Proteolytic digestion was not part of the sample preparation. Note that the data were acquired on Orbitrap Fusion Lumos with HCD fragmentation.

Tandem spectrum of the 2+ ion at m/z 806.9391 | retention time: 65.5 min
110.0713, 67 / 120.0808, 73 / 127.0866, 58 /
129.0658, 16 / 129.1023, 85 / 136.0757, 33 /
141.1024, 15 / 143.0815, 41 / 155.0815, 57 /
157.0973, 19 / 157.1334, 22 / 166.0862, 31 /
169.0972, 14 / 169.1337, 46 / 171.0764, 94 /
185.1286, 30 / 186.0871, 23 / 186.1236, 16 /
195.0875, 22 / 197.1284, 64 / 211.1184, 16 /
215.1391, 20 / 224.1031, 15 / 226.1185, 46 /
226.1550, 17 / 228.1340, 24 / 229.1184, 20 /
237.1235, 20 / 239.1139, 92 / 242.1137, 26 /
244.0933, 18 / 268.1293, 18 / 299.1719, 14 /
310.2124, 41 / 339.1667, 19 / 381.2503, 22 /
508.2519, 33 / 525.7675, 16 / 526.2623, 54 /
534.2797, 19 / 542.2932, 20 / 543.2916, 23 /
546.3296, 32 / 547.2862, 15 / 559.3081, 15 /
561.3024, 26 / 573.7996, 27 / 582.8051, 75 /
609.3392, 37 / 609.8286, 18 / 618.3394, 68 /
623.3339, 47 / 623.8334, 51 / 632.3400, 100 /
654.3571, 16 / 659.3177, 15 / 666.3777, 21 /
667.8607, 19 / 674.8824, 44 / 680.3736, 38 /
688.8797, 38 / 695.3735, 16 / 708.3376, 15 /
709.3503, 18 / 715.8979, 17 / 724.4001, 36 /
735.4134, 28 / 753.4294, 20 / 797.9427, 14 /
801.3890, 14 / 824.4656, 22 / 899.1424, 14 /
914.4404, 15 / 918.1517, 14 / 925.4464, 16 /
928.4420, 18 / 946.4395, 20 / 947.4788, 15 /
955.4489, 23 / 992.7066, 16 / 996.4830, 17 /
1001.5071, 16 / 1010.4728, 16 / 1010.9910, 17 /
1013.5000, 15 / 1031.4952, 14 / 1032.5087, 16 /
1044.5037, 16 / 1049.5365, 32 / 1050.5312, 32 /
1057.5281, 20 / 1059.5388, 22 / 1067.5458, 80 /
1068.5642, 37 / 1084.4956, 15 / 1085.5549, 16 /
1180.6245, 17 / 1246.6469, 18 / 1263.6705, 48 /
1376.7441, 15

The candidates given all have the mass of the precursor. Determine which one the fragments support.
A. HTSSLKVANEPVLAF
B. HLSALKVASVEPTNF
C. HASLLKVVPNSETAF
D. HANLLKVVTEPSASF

The answer is A, HTSSLKVANEPVLAF. Per candidate, the matched b and y ions number 16 for A, 2 for B, 5 for C and 2 for D.

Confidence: firm
Fragment ions:
m/z 166.09: y1
m/z 237.12: y2
m/z 546.33: y5
m/z 239.11: b2
m/z 526.26: b5
m/z 654.36: b6
m/z 753.43: b7
m/z 824.47: b8
m/z 1067.55: b10
m/z 534.28: b10^2
m/z 582.81: b11^2
m/z 1263.67: b12
m/z 632.34: b12^2
m/z 1376.74: b13
m/z 688.88: b13^2
m/z 724.40: b14^2
m/z 508.25: b5-H2O
m/z 735.41: b7-H2O
m/z 1049.54: b10-H2O
m/z 1050.53: b10-NH3
m/z 525.77: b10-NH3^2
m/z 573.80: b11-H2O^2
m/z 1246.65: b12-NH3
m/z 623.33: b12-H2O^2
m/z 680.37: b13-NH3^2
m/z 211.12: a2
m/z 157.13: int(LA-CO)
m/z 169.13: int(PV-CO)
m/z 185.13: int(LA)
m/z 186.09: int(AN)
m/z 197.13: int(PV)
m/z 244.09: int(NE)
m/z 310.21: int(PVL)
m/z 381.25: int(PVLA)
m/z 110.07: imm. H
m/z 120.08: imm. F
m/z 623.83: b12-H2O^2 13C